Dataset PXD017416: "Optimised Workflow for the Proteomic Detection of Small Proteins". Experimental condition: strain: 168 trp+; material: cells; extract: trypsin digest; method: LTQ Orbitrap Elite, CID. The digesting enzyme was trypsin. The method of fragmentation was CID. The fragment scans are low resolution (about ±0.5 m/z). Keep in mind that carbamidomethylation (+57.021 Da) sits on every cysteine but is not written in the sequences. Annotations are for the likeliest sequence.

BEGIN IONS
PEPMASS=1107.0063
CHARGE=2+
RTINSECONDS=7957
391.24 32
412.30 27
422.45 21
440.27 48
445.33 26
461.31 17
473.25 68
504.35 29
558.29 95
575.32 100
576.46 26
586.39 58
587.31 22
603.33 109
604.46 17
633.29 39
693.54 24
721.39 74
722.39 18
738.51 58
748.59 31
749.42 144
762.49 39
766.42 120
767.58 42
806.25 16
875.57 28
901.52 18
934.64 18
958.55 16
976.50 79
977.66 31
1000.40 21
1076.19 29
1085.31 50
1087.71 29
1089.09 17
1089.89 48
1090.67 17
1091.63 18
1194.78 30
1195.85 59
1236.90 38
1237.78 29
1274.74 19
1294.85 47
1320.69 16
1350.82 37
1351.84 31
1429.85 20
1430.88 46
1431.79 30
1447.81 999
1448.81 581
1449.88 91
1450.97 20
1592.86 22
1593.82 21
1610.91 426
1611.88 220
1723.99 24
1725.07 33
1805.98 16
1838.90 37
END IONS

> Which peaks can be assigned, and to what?
y(3) = 391.24 | y(4) = 504.35 | y(5) = 633.29 | y(6) = 762.49 | y(7) = 875.57 | y(8) = 976.50 | y(11) = 1350.82 | y(12) = 1447.81 | y(13) = 1610.91 | y(14) = 1723.99 | b(5) = 603.33 | b(6) = 766.42 | y(9)-H2O = 1087.71 | y(12)-H2O = 1429.85 | y(12)-NH3 = 1430.88 | y(13)-H2O = 1592.86 | b(4)-NH3 = 473.25 | b(5)-NH3 = 586.39 | b(6)-H2O = 748.59 | b(6)-NH3 = 749.42 | b(9)-NH3 = 1091.63 | b(11)-H2O = 1320.69 | b(15)-NH3 = 1805.98 | a(5) = 575.32 | a(6) = 738.51 | b(5)-NH3 13C = 587.31 | b(5) 13C = 604.46 | b(6) 13C = 767.58 | y(11) 13C = 1351.84 | y(12)-NH3 13C = 1431.79 | y(12) 13C = 1448.81 | y(13) 13C = 1611.88

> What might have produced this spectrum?
YPDNIYPNMETLEELTDR (prob. 0.99)

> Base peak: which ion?
What appears at m/z 1447.81 is y(12), namely the last 12 residues (PNMETLEELTDR), charge 1+.

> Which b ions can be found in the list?
b5 and b6.